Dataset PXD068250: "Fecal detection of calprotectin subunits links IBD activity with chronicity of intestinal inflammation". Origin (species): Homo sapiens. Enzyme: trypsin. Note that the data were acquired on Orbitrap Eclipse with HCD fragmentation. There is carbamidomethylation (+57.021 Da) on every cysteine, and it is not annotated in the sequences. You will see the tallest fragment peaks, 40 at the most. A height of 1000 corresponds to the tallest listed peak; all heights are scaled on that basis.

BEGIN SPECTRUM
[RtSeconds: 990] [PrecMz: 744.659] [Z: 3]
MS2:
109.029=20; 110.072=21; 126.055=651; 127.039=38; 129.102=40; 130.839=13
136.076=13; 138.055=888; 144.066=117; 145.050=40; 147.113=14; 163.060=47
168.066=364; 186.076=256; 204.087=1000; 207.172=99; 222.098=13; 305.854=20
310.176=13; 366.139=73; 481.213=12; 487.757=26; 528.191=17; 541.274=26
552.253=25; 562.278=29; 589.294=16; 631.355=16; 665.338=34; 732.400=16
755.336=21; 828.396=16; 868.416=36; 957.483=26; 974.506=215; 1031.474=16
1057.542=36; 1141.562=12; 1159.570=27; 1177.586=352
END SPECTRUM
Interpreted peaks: 147.113 -> y1 | 310.176 -> y2 | 631.355 -> y5 | 732.400 -> y6 | 481.213 -> b4 | 552.253 -> b5 | 665.338 -> b6 | 828.396 -> b7 | 129.102 -> y1-18 | 138.055 -> oxonium HexNAc fragment | 144.066 -> oxonium HexNAc fragment | 168.066 -> oxonium HexNAc-2H2O | 186.076 -> oxonium HexNAc-H2O | 204.087 -> oxonium HexNAc | 366.139 -> oxonium HexHexNAc | 487.757 -> Y0^2 | 528.191 -> oxonium Hex2HexNAc | 589.294 -> Y1^2 | 974.506 -> Y0 | 1177.586 -> Y1 | 110.072 -> immonium H | 136.076 -> immonium Y
Candidate sequences:
1. N[Glycan:HexNAc3Hex4]QTHAIYK (very likely, 90%)
Calculated mass: 2230.9475 Da; Share of listed intensity explained: 75%; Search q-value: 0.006; Precursor neutral mass: 2230.955 Da; Residues the ladder does not order: N1-Q2